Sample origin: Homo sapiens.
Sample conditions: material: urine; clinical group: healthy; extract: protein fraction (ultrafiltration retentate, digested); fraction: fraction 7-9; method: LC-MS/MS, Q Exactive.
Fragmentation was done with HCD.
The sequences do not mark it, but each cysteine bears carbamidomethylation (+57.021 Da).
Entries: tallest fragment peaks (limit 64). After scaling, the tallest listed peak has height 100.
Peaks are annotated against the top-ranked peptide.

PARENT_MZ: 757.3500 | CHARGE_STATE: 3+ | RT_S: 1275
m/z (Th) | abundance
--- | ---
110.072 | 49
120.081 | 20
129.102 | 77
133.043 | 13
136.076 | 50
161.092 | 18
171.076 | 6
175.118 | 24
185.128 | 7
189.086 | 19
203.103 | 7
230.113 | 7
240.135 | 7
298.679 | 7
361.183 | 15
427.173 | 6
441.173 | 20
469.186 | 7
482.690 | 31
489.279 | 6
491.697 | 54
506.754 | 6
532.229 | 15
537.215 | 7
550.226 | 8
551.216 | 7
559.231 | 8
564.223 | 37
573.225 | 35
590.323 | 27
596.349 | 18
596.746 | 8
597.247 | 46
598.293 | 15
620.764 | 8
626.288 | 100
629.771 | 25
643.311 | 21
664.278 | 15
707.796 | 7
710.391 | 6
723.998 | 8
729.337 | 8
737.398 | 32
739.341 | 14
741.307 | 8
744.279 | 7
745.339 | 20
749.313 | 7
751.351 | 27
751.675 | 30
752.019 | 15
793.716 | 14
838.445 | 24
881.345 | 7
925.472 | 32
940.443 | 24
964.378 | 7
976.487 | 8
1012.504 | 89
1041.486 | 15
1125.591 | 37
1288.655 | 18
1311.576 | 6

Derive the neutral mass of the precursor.
Multiplying (m/z − 1.00728) by 3 gives a neutral mass of 2269.028 Da.

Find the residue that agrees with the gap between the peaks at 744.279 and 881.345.
The separation is 137.066, consistent with histidine (H) at residue mass 137.059.

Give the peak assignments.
{"175.12": "y1 +R", "361.18": "y3 +GE", "489.28": "y4 +K", "590.32": "y5 +T", "737.40": "y6 +F", "838.45": "y7 +T", "925.47": "y8 +S", "1012.50": "y9 +S", "506.75": "y9²⁺", "1125.59": "y10 +L", "1288.66": "y11 +Y", "940.44": "y16²⁺", "1041.49": "y18²⁺ +SD", "189.09": "b2 +TS", "744.28": "b7", "881.35": "b8 +H", "441.17": "b8²⁺", "491.70": "b9²⁺ +T", "573.23": "b10²⁺ +Y", "629.77": "b11²⁺ +L", "171.08": "b2-H2O", "964.38": "b9-H2O", "482.69": "b9-H2O²⁺", "564.22": "b10-H2O²⁺", "620.76": "b11-H2O²⁺", "664.28": "b12-H2O²⁺", "707.80": "b13-H2O²⁺", "161.09": "a2", "751.35": "parent-H2O³⁺", "751.68": "parent-NH3³⁺", "110.07": "imm. H", "120.08": "imm. F", "136.08": "imm. Y"}

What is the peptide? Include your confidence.
TSSDHTDHTYLSSTFTKGER (99%)

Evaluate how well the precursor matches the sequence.
We calculate m/z 757.3488, so the error is +1.5 ppm.

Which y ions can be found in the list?
y1, y3, y4, y5, y6, y7, y8, y9, y10, y11, y16 and y18.

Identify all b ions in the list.
b2, b7, b8, b9, b10 and b11.

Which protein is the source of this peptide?
Protein HEG homolog 1 (HEG1, Q9ULI3), residues 547 to 566.